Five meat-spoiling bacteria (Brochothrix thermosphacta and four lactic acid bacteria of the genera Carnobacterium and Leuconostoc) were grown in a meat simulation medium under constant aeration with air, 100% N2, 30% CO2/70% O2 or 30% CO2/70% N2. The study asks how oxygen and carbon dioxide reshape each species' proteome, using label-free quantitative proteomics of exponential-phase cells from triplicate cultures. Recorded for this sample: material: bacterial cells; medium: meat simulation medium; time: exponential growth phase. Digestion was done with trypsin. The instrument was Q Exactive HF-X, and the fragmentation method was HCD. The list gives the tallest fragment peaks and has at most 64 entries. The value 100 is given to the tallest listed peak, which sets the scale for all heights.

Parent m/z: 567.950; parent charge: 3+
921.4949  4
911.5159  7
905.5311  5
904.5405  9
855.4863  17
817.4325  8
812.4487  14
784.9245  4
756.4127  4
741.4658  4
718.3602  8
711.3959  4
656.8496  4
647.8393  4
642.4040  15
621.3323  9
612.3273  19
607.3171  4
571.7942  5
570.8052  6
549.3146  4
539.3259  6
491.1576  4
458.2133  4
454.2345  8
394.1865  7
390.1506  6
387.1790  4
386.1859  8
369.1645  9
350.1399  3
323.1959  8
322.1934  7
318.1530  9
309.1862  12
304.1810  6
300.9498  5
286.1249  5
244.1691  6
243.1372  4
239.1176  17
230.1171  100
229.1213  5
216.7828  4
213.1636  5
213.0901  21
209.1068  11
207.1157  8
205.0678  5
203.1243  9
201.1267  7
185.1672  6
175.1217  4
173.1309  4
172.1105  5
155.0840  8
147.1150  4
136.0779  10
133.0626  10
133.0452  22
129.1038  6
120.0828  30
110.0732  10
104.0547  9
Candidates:
- THFKLEVPGMTAC[Carbamidomethyl]PN, probability 99%
Chemical formula: C74H116N20O22S2 | Monoisotopic mass: 1700.8014 Da | Matched intensity: 55% | Cleavages seen: 9 of 14 | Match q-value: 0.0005 | Precursor neutral mass: 1700.828 Da | Order taken from the database: T1-H2, K4-E6, P8-M10
Fragment matches: 230.1171 = y2, 120.0828 = Imm-F, 133.0452 = Imm-C(cam), 213.0901 = y2-NH3, 612.3273 = b11-H2O²⁺, 855.4863 = b7, 239.1176 = b2, 110.0732 = Imm-H, 133.0626 = y1, 104.0547 = Imm-M, 621.3323 = b11²⁺, 386.1859 = b3, 155.0840 = internal PG, 201.1267 = internal EV-CO, 570.8052 = b10²⁺, 390.1506 = y3, 286.1249 = internal PGM, 229.1213 = internal EV, 458.2133 = internal PGMTA, 756.4127 = b6, 647.8393 = b12-H2O²⁺, 243.1372 = internal LE, 656.8496 = b12²⁺